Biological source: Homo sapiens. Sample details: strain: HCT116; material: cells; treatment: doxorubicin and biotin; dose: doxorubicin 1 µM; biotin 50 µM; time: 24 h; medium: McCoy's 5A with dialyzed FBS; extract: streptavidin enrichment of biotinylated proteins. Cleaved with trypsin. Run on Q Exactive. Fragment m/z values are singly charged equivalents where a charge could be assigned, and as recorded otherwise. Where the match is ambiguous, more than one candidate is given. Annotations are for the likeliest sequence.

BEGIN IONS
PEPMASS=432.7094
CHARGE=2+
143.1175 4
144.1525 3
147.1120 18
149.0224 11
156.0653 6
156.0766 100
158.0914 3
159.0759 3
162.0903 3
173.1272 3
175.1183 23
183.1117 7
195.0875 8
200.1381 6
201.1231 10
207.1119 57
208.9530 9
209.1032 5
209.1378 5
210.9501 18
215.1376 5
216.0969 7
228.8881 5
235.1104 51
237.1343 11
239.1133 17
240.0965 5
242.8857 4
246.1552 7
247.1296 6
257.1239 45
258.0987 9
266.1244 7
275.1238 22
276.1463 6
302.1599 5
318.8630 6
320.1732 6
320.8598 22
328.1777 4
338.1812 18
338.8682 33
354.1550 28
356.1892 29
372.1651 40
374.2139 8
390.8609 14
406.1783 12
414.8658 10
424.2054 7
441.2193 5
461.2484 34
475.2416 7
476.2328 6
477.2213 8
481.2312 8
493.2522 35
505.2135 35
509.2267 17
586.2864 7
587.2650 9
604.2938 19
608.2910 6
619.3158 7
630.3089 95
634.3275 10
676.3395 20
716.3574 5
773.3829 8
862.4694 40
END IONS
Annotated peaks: y1+ +H (156.0766); y2+ +T (257.1239); y3+ +V (356.1892); y4+ +H (493.2522); y4++ (247.1296); y5+ +H (630.3089); b2+ +SF (235.1104); b3+ +H (372.1651); b4+ +H (509.2267); b5+ +V (608.2910); y2-H2O+ (239.1133); y3-H2O+ (338.1812); y4-H2O+ (475.2416); b3-H2O+ (354.1550); a2+ (207.1119); a4+ (481.2312); internal VT-CO (173.1272); internal VT-H2O (183.1117); internal VT (201.1231); internal HV-CO (209.1378); internal HV (237.1343); internal HH (275.1238)
Candidate sequences:
1. SFHHVTH (95%)
Chemical formula: C39H53N13O10; Calculated monoisotopic mass: 863.4038 Da; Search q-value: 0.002; Organism: Homo sapiens; Observed mass: 863.404 Da; Specificity: one end was not made by the enzyme; Order not shown by the fragments: S1-F2